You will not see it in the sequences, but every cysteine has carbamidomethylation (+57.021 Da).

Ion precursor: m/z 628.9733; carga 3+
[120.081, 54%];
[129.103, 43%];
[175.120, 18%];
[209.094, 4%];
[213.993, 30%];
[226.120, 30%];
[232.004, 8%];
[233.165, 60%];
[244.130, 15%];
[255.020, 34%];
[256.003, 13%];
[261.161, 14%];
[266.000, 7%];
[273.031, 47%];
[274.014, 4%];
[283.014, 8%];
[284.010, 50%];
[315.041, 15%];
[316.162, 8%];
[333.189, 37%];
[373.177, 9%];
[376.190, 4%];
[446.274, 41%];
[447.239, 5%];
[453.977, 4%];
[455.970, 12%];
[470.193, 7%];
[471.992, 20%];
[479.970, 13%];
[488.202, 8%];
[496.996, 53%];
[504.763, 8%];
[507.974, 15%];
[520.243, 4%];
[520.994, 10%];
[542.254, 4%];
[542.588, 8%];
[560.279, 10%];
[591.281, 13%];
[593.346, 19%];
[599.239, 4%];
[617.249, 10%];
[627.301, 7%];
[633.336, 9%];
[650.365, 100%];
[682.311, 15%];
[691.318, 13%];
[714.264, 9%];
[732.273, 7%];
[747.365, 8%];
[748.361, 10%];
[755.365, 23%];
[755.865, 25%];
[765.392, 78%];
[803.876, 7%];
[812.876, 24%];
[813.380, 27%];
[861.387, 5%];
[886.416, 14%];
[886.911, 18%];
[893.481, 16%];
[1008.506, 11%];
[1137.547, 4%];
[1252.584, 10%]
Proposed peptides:
* IFDKEDEDKDGFISAR (0.99)
Modified residues: none | Molecular formula: C82H125N21O30 | Monoisotopic mass: 1883.8901 Da | Intensity explained: 59% | Precursor neutral mass: 1883.898 Da | Residues the ladder does not order: S14-A15
Assigned peaks:
120.081,imm(F)
175.120,y1
233.165,a2
244.130,b4-NH3 2+
261.161,b2
316.162,y3-NH3
333.189,y3
376.190,b3
446.274,y4
447.239,y8 2+
488.202,b8-NH3 2+
504.763,y9 2+
520.243,FDKE internal
542.254,y14 3+
560.279,y10-H2O 2+
591.281,y15 3+
593.346,y5
633.336,b5
650.365,y6
682.311,y12-H2O 2+
691.318,y12 2+
748.361,b6
755.365,y13 2+
755.865,y13 2+ 13C
765.392,y7
803.876,y14-H2O 2+
812.876,y14 2+
813.380,y14 2+ 13C
886.416,y15 2+
886.911,y15 2+ 13C
893.481,y8
1008.506,y9
1137.547,y10
1252.584,y11

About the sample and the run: The sample under study is from Homo sapiens. The experiment used HCD for fragmentation.